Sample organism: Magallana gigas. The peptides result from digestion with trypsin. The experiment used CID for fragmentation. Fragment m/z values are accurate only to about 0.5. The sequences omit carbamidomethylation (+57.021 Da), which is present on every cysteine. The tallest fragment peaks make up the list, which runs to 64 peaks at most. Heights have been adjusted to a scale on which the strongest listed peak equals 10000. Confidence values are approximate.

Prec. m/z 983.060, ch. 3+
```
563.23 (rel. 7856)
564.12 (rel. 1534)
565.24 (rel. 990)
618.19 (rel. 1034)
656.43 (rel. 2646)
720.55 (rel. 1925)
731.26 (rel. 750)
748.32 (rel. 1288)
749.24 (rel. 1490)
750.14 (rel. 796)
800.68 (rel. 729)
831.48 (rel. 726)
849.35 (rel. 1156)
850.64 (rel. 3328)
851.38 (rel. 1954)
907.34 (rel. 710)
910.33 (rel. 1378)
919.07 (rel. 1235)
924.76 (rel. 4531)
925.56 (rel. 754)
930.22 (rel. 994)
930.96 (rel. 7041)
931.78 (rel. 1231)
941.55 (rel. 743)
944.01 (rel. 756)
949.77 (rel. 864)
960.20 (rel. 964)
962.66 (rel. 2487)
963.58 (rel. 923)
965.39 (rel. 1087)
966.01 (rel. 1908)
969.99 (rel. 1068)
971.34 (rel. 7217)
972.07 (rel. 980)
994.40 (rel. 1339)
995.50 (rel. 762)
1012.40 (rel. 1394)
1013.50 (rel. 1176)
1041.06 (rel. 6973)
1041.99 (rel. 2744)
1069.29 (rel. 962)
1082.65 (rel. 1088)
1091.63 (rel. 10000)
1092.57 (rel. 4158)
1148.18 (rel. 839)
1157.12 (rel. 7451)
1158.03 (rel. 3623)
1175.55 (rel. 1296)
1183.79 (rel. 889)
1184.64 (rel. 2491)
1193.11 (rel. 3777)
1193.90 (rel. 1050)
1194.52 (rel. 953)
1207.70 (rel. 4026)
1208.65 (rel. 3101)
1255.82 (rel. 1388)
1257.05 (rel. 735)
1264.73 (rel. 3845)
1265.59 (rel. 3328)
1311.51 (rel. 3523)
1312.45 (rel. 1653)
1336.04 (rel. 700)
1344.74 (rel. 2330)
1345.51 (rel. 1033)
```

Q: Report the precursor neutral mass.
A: 2946.158 Da; that is (m/z − 1.00728) times 3.

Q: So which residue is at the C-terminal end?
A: Residue: arginine (R).

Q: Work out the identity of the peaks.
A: y4 563.23, y8 994.40, y11 1311.51, y11++ 656.43, y12++ 720.55, y13++ 800.68, y14++ 850.64, y15++ 930.96, y17++ 1041.06, y18++ 1091.63, y19++ 1157.12, y20++ 1207.70, y21++ 1264.73, y22++ 1344.74, b21++ 1193.11, b6-NH3 618.19, b7-H2O 748.32, b7-NH3 749.24, b8-H2O 849.35, b10-H2O 1069.29, y4 isotope 564.12, b7-NH3 isotope 750.14, y8 isotope 995.50, y11 isotope 1312.45

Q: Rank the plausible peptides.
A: TGTCNTMTGYCTCKPGYSQTDPMCR, 0.99

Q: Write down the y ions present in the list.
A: y4, y8, y11, y12, y13, y14, y15, y17, y18, y19, y20, y21 and y22.

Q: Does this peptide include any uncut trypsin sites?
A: None.

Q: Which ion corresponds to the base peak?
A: Peak m/z 1091.63 -> y18++: the last 18 residues (TGYCTCKPGYSQTDPMCR), charge 2+.

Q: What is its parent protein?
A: Uncharacterized protein (A0A8W8N9C6), residues 635 to 659 (shared; other genes: 5).